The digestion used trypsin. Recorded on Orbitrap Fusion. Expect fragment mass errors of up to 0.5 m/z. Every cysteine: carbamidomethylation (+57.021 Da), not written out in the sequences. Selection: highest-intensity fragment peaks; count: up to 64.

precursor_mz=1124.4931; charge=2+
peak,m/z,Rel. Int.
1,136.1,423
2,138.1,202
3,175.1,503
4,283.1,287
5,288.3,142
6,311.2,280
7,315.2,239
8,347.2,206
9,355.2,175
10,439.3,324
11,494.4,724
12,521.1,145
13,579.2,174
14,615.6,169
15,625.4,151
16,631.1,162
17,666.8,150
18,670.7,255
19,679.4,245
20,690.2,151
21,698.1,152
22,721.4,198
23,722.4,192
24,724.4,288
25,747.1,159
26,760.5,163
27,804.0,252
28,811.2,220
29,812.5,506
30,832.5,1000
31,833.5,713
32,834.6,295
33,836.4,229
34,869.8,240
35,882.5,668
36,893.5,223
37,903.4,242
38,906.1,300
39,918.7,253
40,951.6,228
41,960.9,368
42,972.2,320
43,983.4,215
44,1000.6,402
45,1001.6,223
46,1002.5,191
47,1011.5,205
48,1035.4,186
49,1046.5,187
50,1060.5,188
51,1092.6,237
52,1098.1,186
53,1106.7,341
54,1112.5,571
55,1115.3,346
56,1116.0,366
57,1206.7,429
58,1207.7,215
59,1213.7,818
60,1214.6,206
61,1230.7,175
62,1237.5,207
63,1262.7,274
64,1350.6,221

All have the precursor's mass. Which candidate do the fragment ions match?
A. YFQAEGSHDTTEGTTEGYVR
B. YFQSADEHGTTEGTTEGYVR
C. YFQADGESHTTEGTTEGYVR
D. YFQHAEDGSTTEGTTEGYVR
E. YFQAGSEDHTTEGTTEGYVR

Option: C; peptide: YFQADGESHTTEGTTEGYVR. How many b and y ions does each candidate match? 13 for A, 12 for B, 17 for C, 14 for D and 14 for E.

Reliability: 99%
Identified fragments:
175.1  y1+
283.1  a2+
311.2  b2+
439.3  b3+
494.4  y4+
625.4  b5+
724.4  y6+
812.5  y15++
882.5  y8+
1011.5  y9+
1035.4  b9+
1112.5  y10+
1116.0  precursor-H2O++
1213.7  y11+
1214.6  y11+ isotope
1237.5  b11+
1350.6  y12+